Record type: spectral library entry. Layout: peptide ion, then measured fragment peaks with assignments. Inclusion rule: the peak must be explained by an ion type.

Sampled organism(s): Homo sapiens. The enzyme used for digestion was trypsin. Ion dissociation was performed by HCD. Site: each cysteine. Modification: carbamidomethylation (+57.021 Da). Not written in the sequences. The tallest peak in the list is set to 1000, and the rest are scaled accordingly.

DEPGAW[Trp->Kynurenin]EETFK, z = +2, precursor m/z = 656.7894
#1 534.75|1000 "y9++"
#2 147.11|538 "y1"
#3 129.10|432 "y1-H2O"
#4 120.08|314 "Imm-F"
#5 130.09|305 "y1-NH3"
#6 1068.50|292 "y9"
#7 971.45|274 "y8"
#8 217.08|258 "a2"
#9 914.42|122 "y7"
#10 653.31|102 "y5"
#11 226.12|100 "PGA internal"
#12 102.06|94 "Imm-E"
#13 245.08|90 "b2"
#14 843.38|89 "y6"
Est. probability: 90%

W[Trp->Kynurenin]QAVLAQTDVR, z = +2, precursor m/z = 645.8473
#1 618.33|1000 "y5"
#2 972.55|537 "y9"
#3 802.44|445 "y7"
#4 689.36|279 "y6"
#5 163.09|258 "a1"
#6 274.19|257 "y2"
#7 1100.60|216 "y10"
#8 901.52|209 "y8"
#9 175.12|169 "y1"
#10 319.14|131 "b2"
#11 390.18|109 "b3"
#12 472.22|71 "b4-NH3"
#13 373.15|67 "b3-NH3"
#14 101.07|55 "Imm-Q"
#15 302.11|55 "b2-NH3"
#16 1083.57|53 "y10-NH3"
#17 600.31|51 "y5-H2O"
#18 601.30|46 "y5-NH3"
Est. probability: 90%